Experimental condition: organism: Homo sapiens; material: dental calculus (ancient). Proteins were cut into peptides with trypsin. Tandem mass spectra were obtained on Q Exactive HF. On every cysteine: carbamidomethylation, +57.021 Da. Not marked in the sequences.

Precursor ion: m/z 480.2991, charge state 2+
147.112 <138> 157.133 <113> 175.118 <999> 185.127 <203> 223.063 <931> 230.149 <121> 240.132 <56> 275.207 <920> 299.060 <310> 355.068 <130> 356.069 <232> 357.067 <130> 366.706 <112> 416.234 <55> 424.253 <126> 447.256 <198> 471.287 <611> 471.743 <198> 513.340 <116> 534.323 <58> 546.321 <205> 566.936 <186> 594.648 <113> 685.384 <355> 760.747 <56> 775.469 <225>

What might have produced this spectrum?
* LATKVGDKK | confident, 98%

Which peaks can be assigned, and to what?
147.112 = y1 | 275.207 = y2 | 447.256 = y4 | 546.321 = y5 | 775.469 = y7 | 185.127 = b2 | 513.340 = b5 | 685.384 = b7 | 157.133 = a2 | 471.287 = parent-H2O^2+ | 230.149 = int. TK

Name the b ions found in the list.
b2, b5 and b7.

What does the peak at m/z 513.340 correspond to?
What appears at m/z 513.340 is b5, namely the first 5 residues (LATKV), charge 1+.

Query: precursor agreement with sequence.
Taking 480.2978 as the calculated m/z, the error equals +2.6 ppm.